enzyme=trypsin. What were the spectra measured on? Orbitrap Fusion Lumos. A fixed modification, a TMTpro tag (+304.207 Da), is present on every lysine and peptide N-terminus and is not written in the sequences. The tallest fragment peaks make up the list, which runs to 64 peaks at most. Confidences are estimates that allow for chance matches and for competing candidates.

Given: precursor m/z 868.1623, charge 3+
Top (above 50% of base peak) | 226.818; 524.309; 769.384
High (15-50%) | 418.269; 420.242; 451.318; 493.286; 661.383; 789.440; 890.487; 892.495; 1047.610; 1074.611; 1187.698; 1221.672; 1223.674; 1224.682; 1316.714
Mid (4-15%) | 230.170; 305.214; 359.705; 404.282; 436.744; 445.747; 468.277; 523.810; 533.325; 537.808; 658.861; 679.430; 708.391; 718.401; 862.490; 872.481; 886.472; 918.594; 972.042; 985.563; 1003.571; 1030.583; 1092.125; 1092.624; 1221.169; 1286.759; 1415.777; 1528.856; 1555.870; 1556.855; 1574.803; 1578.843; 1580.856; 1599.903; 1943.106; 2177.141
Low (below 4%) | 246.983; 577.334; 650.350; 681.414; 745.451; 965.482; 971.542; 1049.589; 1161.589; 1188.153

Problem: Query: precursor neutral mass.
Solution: 2601.465 Da, found by subtracting 1.00728 from the m/z and multiplying the difference by 3.

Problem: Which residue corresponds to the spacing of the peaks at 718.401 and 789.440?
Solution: The step is 71.039; alanine (A) has residue mass 71.037 and matches it.

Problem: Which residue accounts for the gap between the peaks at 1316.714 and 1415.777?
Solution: Gap: 99.063 | Match: valine (V) | Residue mass: 99.068

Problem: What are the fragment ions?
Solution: y1 451.32, y3 679.43, y4++ 418.27, y6 1047.61, y6++ 524.31, y9 1316.71, y9++ 658.86, y10 1415.78, y10++ 708.39, y11 1528.86, y12 1599.90, y16++ 971.54, y18++ 1092.13, b1 420.24, b2 533.33, b3 661.38, b4 718.40, b5 789.44, b6 890.49, b7 1003.57, b8 1074.61, b9 1187.70, b10 1286.76, b13 1555.87, y6-NH3 1030.58, y9-NH3++ 650.35, b6-H2O 872.48, b7-H2O 985.56, precursor-NH3+++ 862.49, cleaved tag 305.21, y16++ 13C 972.04, y18++ 13C 1092.62

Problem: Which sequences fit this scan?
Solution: DLQGATLAIVPGDPDRVEK (0.99)

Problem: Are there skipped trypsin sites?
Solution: Yes; the enzyme missed 1, after R16.

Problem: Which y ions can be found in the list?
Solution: y1, y3, y4, y6, y9, y10, y11, y12, y16 and y18.

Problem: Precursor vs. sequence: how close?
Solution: The calculated m/z equals 868.1614; accordingly, the error equals +1.1 ppm.

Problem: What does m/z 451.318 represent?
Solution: m/z 451.318 is y1: the last residue (K), charge 1+.